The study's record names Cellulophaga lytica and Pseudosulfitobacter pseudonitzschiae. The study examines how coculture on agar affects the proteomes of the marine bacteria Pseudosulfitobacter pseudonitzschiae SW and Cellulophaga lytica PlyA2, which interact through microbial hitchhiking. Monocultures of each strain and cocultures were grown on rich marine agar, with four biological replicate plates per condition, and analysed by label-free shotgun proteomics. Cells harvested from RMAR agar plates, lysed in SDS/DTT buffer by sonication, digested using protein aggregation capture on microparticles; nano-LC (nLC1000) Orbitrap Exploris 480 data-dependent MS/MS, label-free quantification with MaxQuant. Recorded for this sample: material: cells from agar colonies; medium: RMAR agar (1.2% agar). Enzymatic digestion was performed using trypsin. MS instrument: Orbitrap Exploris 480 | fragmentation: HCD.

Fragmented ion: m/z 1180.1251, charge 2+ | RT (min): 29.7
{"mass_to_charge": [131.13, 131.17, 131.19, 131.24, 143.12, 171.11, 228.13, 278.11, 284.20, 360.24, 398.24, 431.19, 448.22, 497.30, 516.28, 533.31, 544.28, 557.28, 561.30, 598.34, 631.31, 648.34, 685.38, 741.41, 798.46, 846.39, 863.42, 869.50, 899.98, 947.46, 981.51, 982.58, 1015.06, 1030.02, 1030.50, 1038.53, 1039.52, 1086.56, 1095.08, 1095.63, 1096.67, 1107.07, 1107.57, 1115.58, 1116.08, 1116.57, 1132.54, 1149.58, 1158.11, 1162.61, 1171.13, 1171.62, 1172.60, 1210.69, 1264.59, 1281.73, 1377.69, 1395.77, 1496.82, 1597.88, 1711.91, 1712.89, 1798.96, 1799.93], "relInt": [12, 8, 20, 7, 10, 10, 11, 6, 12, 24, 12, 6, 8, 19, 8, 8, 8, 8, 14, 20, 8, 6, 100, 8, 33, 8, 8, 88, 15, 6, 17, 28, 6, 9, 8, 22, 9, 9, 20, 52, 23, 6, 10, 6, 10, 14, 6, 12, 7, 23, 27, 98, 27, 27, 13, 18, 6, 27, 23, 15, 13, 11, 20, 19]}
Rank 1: GILNYSNTTNADLIAISTHGRK, 0.99
Modified residues: none; Chemical formula: C101H167N31O34; Calculated mass: 2358.2292 Da; Explained intensity: 72%; Stretches of unproven order: G1-I2, G20-R21
Fragment annotation:
* 143.12 = a2
* 171.11 = b2
* 228.13 = internal LN
* 278.11 = internal NY
* 284.20 = b3
* 360.24 = y3
* 398.24 = b4
* 497.30 = y4
* 533.31 = a5
* 544.28 = b5-NH3
* 561.30 = b5
* 598.34 = y5
* 631.31 = b6-NH3
* 648.34 = b6
* 685.38 = y6
* 798.46 = y7
* 846.39 = b8-NH3
* 863.42 = b8
* 869.50 = y8
* 899.98 = y17^2
* 947.46 = b9-NH3
* 981.51 = y18^2
* 982.58 = y9
* 1030.02 = y19-NH3^2
* 1038.53 = y19^2
* 1086.56 = y20-NH3^2
* 1095.08 = y20^2
* 1107.07 = b21^2
* 1107.57 = b21^2 iso1
* 1132.54 = b11-NH3
* 1171.13 = prec-H2O^2
* 1171.62 = prec-NH3^2
* 1210.69 = y11
* 1264.59 = b12
* 1281.73 = y12
* 1395.77 = y13
* 1496.82 = y14
* 1597.88 = y15
* 1711.91 = y16
* 1798.96 = y17